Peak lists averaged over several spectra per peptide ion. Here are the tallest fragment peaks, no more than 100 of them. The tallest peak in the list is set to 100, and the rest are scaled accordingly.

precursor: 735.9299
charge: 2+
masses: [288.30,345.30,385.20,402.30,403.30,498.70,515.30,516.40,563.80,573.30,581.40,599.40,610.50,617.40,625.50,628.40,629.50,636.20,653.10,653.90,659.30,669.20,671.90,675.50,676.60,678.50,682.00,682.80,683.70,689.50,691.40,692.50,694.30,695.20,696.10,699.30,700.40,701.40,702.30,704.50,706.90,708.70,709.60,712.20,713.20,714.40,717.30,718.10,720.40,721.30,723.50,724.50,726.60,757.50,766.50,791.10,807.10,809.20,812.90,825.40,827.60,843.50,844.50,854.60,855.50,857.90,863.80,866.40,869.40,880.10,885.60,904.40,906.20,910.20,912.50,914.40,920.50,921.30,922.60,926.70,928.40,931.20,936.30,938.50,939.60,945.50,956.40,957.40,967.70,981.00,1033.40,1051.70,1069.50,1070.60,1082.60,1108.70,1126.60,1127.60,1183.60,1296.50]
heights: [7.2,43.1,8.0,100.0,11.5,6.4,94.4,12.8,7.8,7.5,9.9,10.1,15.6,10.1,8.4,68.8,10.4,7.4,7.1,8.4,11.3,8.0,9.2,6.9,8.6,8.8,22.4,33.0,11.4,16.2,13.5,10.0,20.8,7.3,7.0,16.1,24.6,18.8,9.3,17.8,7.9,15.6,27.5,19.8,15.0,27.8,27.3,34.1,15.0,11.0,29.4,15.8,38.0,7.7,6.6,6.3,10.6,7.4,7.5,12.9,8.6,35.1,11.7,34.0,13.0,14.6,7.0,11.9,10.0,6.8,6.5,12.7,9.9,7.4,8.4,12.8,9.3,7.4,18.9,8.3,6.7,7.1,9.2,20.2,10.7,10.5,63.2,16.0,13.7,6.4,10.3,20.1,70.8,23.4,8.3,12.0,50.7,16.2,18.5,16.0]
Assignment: AESTDLLLIIGGLR
Posterior probability: 0.99
Mods: none
Cleavages seen: 8 of 13
Protein: Putative pyruvate decarboxylase C3G9.11c (SPAC3G9.11c, O42873)
Location: 280-293
Organism: Schizosaccharomyces pombe
Peak assignments: 345.30 y3 | 385.20 y4-NH3 | 402.30 y4 | 403.30 y4 13C | 515.30 y5 | 516.40 y5 13C | 599.40 b6-H2O | 617.40 b6 | 628.40 y6 | 629.50 y6 13C | 700.40 y13^2 | 726.60 precursor-H2O^2 | 825.40 b8-H2O | 843.50 b8 | 844.50 b8 13C | 854.60 y8 | 855.50 y8 13C | 938.50 b9-H2O | 939.60 b9-H2O 13C | 956.40 b9 | 957.40 b9 13C | 967.70 y9 | 1069.50 b10 | 1070.60 b10 13C | 1082.60 y10 | 1108.70 b11-H2O | 1126.60 b11 | 1127.60 b11 13C | 1183.60 b12 or y11

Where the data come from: Sample source (organism): Schizosaccharomyces pombe. Ion dissociation was performed by CID. Low-resolution MS/MS; allow 0.5 m/z on fragment masses.